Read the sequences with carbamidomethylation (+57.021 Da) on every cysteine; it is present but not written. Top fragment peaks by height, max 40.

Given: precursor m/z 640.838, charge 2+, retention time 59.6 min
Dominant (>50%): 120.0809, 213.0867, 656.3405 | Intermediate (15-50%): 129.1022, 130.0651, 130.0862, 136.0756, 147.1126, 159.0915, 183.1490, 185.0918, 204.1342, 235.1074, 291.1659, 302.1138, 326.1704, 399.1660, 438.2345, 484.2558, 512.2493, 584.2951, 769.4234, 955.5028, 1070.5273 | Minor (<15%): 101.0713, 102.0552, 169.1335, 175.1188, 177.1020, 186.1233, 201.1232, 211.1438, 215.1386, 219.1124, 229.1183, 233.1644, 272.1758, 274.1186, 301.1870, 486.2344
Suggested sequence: LPDWLAFFSGK
How sure: 0.99
Formula: C64H89N13O15 | Monoisotopic mass: 1279.6601 Da | Share of listed intensity explained: 84% | Backbone bonds with an ion: 9 of 10 | Order not shown by the fragments: A6-F7
Ions assigned: 120.0809 (immonium F); 129.1022 (y(1)-H2O); 130.0862 (y(1)-NH3); 147.1126 (y(1)); 159.0915 (immonium W); 183.1490 (a(2)); 185.0918 (int. PD-CO); 186.1233 (y(2)-H2O); 204.1342 (y(2)); 211.1438 (b(2)); 213.0867 (int. PD); 219.1124 (int. AF); 235.1074 (int. FS); 274.1186 (int. DW-CO); 291.1659 (y(3)); 302.1138 (int. DW); 326.1704 (b(3)); 399.1660 (int. PDW); 438.2345 (y(4)); 484.2558 (a(4)); 486.2344 (int. DWLA); 512.2493 (b(4)); 584.2951 (y(10)++); 656.3405 (y(6)); 769.4234 (y(7)); 955.5028 (y(8)); 1070.5273 (y(9))

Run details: Proteolysis was carried out with trypsin. For these measurements the instrument was Q Exactive and fragmentation was done by HCD.